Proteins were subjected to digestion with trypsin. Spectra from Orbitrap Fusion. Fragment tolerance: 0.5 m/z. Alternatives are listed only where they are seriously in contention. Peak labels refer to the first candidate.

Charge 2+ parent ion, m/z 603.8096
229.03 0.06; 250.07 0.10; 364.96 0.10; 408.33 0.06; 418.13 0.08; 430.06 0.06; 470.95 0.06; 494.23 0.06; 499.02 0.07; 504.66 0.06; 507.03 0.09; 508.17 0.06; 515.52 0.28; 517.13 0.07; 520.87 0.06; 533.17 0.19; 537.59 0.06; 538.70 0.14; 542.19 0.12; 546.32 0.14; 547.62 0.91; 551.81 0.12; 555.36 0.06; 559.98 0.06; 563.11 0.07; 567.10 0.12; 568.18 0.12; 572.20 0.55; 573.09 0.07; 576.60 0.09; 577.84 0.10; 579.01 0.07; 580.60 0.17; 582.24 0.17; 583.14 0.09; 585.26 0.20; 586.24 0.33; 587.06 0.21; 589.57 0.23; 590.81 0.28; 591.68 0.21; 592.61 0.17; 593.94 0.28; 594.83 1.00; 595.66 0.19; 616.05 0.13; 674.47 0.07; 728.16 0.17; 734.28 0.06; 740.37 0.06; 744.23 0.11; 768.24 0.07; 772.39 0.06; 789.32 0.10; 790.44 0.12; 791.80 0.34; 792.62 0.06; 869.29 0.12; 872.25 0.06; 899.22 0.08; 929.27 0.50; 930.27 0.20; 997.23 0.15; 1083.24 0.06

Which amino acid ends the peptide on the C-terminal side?
Lysine, written K.

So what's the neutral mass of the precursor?
Subtract 1.00728 from the m/z and multiply the result by 2: 1205.605 Da.

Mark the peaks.
mz,ion
418.13,y4
517.13,y5
616.05,y6
744.23,y7
872.25,y8
929.27,y9
789.32,b7
499.02,y5-H2O
563.11,a5
250.07,a2 or y5-H2O^2+
594.83,precursor-H2O^2+
930.27,y9 M+1

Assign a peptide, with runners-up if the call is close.
NYGQQVVEAAK
P(correct): 99%
Close rivals: -